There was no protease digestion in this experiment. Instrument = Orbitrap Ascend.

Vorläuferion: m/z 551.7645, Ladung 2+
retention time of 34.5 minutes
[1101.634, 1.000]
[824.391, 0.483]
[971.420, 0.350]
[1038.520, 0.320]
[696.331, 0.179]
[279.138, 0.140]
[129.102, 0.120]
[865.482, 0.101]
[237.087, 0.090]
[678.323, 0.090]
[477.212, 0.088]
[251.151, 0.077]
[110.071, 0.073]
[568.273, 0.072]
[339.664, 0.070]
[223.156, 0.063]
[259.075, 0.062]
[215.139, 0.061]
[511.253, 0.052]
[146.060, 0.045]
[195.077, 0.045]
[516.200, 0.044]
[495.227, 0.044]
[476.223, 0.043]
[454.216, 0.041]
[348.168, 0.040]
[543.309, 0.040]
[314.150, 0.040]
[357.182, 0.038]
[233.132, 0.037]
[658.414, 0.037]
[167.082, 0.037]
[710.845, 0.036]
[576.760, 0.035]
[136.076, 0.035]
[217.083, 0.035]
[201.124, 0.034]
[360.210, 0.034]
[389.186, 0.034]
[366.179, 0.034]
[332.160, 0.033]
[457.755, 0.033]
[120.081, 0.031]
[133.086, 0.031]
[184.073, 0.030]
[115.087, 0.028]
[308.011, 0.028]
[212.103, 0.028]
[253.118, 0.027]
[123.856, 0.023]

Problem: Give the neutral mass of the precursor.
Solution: Evaluating 2 × (m/z − 1.00728) gives 1101.514 Da.

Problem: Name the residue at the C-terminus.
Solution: Residue: leucine or isoleucine (L/I).

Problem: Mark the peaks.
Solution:
824.391	b(7)
971.420	b(8)
696.331	b(6)
279.138	y(2)
678.323	b(6)-H2O
477.212	b(8)-H2O++
251.151	b(2)
110.071	Imm-H
568.273	b(5)
339.664	b(6)-H2O++
223.156	a(2)
215.139	y(2)-CH4SO
348.168	b(3)-H2O
389.186	y(3)-H2O
366.179	b(3)

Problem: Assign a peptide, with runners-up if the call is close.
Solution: HLDTTQQM[Oxidation]I, 99%

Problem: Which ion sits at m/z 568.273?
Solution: It is b(5) at m/z 568.273: the first 5 residues (HLDTT), charge 1+.

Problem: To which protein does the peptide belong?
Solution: Dynactin subunit 2 (DCTN2, Q13561), residues 352 to 360.

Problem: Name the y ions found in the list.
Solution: y2.

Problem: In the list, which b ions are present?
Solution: b2, b3, b5, b6, b7 and b8.